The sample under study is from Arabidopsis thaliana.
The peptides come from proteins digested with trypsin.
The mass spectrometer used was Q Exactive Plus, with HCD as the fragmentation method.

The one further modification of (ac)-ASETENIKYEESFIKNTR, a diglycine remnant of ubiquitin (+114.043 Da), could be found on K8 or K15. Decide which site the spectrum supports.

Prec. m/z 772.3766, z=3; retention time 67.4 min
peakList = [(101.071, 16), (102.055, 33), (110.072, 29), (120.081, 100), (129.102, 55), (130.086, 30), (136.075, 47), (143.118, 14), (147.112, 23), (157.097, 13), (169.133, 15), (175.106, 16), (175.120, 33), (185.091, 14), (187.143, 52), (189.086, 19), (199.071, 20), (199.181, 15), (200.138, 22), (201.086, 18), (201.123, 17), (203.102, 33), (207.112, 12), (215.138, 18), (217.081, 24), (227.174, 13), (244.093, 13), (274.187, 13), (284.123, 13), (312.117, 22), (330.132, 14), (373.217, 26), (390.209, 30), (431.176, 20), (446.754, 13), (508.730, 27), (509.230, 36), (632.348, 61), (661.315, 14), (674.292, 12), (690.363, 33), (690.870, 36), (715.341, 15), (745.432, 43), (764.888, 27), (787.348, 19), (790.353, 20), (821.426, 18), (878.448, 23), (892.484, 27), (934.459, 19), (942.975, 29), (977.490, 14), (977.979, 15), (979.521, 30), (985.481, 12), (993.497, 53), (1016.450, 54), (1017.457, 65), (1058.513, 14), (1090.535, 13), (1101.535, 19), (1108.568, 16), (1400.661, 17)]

Putting the modification on K15 matches y4 at 632.348, y5 at 745.432 and y7 at 979.521; putting it on K8 does not. Site = K15; peptide = (ac)-ASETENIKYEESFIK(gg)NTR.

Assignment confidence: 99%
Fragment matches: [(102.055, "imm. E"), (120.081, "imm. F"), (136.075, "imm. Y"), (175.120, "y1"), (189.086, "SE-CO internal"), (199.071, "SE-H2O internal"), (201.086, "b2"), (217.081, "SE internal"), (244.093, "EN internal"), (312.117, "b3-H2O"), (330.132, "b3"), (373.217, "y5^2+"), (390.209, "y3"), (431.176, "b4"), (446.754, "y6^2+"), (632.348, "y4"), (745.432, "y5"), (764.888, "y11^2+"), (787.348, "b7"), (821.426, "y12^2+"), (878.448, "y13^2+"), (892.484, "y6"), (934.459, "y14-NH3^2+"), (942.975, "y14^2+"), (979.521, "y7"), (993.497, "y15^2+"), (1101.535, "y17^2+"), (1108.568, "y8"), (1400.661, "y10")]